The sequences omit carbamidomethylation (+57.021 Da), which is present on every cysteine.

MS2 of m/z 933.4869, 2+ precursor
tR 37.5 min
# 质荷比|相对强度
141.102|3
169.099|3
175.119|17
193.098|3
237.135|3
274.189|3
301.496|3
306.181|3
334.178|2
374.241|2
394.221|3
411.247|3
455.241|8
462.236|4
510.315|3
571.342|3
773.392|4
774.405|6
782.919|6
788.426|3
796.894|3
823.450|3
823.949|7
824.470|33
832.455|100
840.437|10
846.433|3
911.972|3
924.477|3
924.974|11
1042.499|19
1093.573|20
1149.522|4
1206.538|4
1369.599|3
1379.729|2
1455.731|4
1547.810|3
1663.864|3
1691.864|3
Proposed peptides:
1. SDVPAFRPGDTVNVHVR (prob. 0.99)
Modified residues: none | Molecular formula: C81H128N26O25 | Precursor error: +2.6 ppm | Explained intensity: 86% | Bond coverage: 8 of 16 | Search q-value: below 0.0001 | Precursor neutral mass: 1864.959 Da
Assigned peaks:
y15^2 832.455
y7 824.470
y10 1093.573
b10 1042.499
y1 175.119
precursor-NH3^2 924.974
b9-H2O^2 455.241
y15-NH3^2 823.949
y14-NH3^2 774.405
y14^2 782.919
b14 1455.731
b7 773.392
precursor-H2O^2 924.477
internal PA 169.099
y3 411.247
y2 274.189
b15^2 796.894
y14-NH3 1547.810
b16 1691.864
a16 1663.864
b16^2 846.433
y15-H2O^2 823.450
y4 510.315
internal VH 237.135
internal PA-CO 141.102
y3-NH3 394.221
y12-NH3 1379.729

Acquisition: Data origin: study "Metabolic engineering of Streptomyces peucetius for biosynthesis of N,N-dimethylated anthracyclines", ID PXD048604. The sample is from Streptomyces peucetius subsp. caesius. The protease here was trypsin. Acquired on Q Exactive HF with HCD.